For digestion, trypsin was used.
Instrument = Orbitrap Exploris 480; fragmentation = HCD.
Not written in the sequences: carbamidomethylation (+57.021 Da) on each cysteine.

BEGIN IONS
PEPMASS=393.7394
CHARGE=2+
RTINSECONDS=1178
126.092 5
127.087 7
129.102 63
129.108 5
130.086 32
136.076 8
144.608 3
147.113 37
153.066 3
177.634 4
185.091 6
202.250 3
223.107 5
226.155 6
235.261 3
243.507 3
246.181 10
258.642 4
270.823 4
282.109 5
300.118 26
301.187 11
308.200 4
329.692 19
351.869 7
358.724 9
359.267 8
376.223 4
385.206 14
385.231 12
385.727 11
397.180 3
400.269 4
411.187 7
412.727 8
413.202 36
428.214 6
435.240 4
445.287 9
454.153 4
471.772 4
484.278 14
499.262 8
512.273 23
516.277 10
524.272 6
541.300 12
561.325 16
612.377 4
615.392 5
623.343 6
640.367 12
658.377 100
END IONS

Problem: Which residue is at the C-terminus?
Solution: That is lysine (K).

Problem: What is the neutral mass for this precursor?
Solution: The calculation (m/z − 1.00728) × 2 returns 785.464 Da.

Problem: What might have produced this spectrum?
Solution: KPSDLVK
Est. probability: 90%

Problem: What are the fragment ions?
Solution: 129.10: y1-H2O | 130.09: y1-NH3 | 147.11: y1 | 185.09: internal PS | 226.16: b2 | 246.18: y2 | 282.11: internal PSD-H2O | 300.12: internal PSD | 329.69: y6++ | 359.27: y3 | 385.23: parent-NH3++ | 411.19: b4-NH3 | 413.20: internal PSDL | 428.21: b4 | 512.27: internal PSDLV | 524.27: b5-NH3 | 541.30: b5 | 561.33: y5 | 623.34: b6-NH3 | 640.37: b6 | 658.38: y6

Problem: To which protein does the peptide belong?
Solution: Talin-1 isoform X1 (LOC113499982, A0A7E5W6Y1), residues 3546 to 3552.

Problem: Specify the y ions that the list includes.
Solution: y1, y2, y3, y5 and y6.

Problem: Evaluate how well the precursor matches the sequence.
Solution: From the calculated m/z, 393.7396, an error of -0.6 ppm follows.